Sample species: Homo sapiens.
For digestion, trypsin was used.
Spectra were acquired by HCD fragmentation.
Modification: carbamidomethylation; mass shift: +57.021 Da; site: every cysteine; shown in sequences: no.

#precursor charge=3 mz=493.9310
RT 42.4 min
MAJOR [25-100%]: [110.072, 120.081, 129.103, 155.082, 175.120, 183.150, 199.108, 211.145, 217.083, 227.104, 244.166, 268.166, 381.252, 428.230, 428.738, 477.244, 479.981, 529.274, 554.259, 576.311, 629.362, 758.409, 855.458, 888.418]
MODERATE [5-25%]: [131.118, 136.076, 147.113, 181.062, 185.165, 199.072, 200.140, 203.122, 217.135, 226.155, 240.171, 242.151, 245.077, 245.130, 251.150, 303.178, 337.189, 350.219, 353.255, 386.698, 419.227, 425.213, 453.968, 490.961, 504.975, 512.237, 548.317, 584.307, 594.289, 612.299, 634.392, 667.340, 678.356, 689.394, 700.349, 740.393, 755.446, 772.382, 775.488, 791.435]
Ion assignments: {"147.113": "y_1", "244.166": "y_2", "629.362": "y_7", "758.409": "y_8", "855.458": "y_9", "428.230": "y_9^2", "245.077": "b_2", "512.237": "b_5", "129.103": "y_1-H2O", "226.155": "y_2-H2O", "740.393": "y_8-H2O", "419.227": "y_9-H2O^2", "217.083": "a_2", "268.166": "internal-PGL", "381.252": "internal-PGLL"}
Best candidate: DEPGLLPEGGSALPK [0.99]
Formula: C65H106N16O23
Theoretical neutral mass: 1478.7617 Da
Error: +6.4 ppm
Cleavages seen: 7 of 14
Organism: Homo sapiens